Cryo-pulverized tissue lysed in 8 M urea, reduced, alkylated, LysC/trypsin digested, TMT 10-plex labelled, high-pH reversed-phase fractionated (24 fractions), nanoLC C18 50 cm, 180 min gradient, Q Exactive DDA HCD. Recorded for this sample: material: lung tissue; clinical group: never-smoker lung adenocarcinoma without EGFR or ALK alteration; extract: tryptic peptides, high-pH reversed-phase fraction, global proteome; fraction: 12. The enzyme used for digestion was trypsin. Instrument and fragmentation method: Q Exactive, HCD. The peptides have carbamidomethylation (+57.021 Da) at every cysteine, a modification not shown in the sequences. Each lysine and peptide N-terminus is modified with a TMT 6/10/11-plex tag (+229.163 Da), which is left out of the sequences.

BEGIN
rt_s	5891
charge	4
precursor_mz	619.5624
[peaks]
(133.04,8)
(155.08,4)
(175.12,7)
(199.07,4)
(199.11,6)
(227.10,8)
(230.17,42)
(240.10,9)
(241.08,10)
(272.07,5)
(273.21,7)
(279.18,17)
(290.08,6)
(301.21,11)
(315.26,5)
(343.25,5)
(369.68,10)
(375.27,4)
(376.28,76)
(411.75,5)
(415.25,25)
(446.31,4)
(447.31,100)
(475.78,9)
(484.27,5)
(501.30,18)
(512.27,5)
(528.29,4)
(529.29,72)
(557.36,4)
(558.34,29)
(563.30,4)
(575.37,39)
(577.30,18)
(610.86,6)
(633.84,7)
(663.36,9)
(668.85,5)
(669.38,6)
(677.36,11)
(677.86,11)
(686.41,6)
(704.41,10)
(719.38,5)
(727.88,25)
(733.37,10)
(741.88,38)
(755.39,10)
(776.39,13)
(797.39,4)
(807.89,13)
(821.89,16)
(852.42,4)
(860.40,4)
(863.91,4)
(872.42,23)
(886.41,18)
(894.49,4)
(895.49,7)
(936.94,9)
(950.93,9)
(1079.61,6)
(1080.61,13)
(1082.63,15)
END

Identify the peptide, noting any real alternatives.
ANNPEQNRLSECEEQAK (99%)

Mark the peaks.
y1+ +K (376.28) | y2+ +A (447.31) | y3+ +Q (575.37) | y4+ +E (704.41) | b1+ +A (301.21) | b2+ +N (415.25) | b3+ +N (529.29) | b5+ +PE (755.39) | b8++ +QNR (577.30) | b9++ +L (633.84) | b10++ +S (677.36) | b11++ +E (741.88) | b12++ +C (821.89) | b13++ +E (886.41) | b14++ +E (950.93) | y3-H2O+ (557.36) | y3-NH3+ (558.34) | y4-H2O+ (686.41) | y12-NH3++ (852.42) | b3-NH3+ (512.27) | b10-NH3++ (668.85) | b11-NH3++ (733.37) | a1+ (273.21) | a3+ (501.30) | internal-PE-CO (199.11) | internal-PE (227.10) | internal-EC-H2O (272.07) | internal-EC (290.08) | imm. C(cam) (133.04) | intact tag (230.17) | b10++ 13C (677.86)

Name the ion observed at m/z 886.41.
m/z: 886.41 | Ion: b13++ | Description: the first 13 residues (ANNPEQNRLSECE), charge 2+

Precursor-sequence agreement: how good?
Error in ppm: -0.8 (calculated m/z 619.5629).